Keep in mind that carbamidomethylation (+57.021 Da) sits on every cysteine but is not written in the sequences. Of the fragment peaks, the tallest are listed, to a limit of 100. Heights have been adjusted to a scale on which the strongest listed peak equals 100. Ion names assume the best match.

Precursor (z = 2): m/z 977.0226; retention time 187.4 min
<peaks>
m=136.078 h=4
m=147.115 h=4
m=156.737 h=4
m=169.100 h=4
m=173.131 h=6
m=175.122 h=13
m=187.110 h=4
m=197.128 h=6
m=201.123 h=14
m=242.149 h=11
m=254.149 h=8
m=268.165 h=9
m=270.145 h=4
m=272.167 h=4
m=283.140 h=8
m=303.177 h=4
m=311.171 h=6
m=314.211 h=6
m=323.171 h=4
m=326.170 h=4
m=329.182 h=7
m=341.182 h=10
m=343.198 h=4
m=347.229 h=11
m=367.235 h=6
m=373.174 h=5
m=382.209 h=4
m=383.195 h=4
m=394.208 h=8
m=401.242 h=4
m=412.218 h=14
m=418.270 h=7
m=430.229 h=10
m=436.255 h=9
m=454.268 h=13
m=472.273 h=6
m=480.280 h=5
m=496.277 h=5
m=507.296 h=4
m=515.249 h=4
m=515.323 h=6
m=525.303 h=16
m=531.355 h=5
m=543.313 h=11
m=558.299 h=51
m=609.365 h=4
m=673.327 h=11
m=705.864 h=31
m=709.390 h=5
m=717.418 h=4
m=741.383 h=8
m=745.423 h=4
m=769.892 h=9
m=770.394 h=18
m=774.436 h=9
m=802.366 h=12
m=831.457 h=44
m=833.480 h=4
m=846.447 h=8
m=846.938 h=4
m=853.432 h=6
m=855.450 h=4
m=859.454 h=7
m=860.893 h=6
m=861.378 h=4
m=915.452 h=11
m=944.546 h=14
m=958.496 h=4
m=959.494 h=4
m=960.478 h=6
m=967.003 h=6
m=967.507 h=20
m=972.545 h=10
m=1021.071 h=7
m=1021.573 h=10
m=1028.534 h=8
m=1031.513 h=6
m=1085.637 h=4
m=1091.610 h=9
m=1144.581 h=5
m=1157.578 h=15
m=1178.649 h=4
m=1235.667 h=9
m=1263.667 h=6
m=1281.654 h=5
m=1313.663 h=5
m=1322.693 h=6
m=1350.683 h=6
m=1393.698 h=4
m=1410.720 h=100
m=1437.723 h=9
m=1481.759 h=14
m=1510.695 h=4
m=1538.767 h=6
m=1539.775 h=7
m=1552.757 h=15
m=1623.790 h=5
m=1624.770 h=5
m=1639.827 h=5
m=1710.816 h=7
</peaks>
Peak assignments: 175.122 = y(1), 558.299 = y(5), 673.327 = y(6), 802.366 = y(7), 915.452 = y(8), 1028.534 = y(9), 1157.578 = y(10), 1313.663 = y(12), 1410.720 = y(13), 705.864 = y(13)++, 1481.759 = y(14), 741.383 = y(14)++, 1639.827 = y(16), 201.123 = b(2), 314.211 = b(3), 401.242 = b(4), 472.273 = b(5), 543.313 = b(6), 1393.698 = y(13)-NH3, 454.268 = b(5)-H2O, 525.303 = b(6)-H2O, 173.131 = a(2), 254.149 = int. PGV, 270.145 = int. PAT, 343.198 = int. LSAA, 383.195 = int. PGVE, 496.277 = int. PGVEL
Leading candidate: SLLSAAPGVELIEDPATNR
Match confidence: firm
Mods: none
Elemental formula: C84H141N23O30
Calculated monoisotopic mass: 1952.0215 Da
Share of listed intensity explained: 42%
Bond coverage: 13 of 18
Precursor neutral mass: 1952.031 Da
Residues whose order the peaks leave open: S1-L2, G8-V9, P15-N18

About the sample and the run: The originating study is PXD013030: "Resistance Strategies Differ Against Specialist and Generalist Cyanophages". Experimental condition: organism: Synechococcus; treatment: uninfected. Cleaved with trypsin. The instrument in this experiment was Q Exactive; ions were fragmented by HCD.